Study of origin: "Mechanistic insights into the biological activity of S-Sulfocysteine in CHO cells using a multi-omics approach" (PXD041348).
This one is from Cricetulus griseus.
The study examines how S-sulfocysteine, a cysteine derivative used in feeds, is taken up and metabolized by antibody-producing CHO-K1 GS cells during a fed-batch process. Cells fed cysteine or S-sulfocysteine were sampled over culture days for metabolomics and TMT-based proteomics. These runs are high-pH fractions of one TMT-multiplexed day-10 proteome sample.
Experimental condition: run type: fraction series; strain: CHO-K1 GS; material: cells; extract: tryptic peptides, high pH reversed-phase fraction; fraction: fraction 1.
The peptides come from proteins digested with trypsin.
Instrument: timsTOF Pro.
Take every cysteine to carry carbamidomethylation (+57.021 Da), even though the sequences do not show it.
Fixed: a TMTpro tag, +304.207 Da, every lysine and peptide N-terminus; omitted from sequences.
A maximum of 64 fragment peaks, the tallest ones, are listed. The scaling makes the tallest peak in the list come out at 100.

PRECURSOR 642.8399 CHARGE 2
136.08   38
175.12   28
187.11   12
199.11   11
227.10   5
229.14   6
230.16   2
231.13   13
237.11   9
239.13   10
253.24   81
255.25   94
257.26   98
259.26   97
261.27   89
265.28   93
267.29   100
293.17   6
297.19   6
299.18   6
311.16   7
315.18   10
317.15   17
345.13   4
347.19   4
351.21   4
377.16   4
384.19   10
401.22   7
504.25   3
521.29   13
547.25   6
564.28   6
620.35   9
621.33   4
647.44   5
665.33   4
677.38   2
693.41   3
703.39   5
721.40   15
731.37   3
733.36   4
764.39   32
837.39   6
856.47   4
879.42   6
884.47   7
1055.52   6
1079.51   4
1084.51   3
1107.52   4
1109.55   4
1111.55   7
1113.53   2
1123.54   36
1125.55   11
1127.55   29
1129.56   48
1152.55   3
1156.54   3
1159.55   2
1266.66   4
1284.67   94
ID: TDVTYPER
Estimated confidence: 90%
Next best: none in contention
Formula: C50[13C]7H90N12[15N]2O19
Theoretical neutral mass: 1283.6682 Da
Mass error: -2.3 ppm
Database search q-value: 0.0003
Order not fixed by the main ion series: P6-E7
Annotation: {"175.12": "y1", "401.22": "y3", "564.28": "y4", "665.33": "y5", "764.39": "y6", "879.42": "y7", "521.29": "b2", "620.35": "b3", "721.40": "b4", "884.47": "b5", "384.19": "y3-NH3", "547.25": "y4-NH3", "703.39": "b4-H2O", "693.41": "a4", "856.47": "a5", "1284.67": "precursor", "136.08": "imm(Y)"}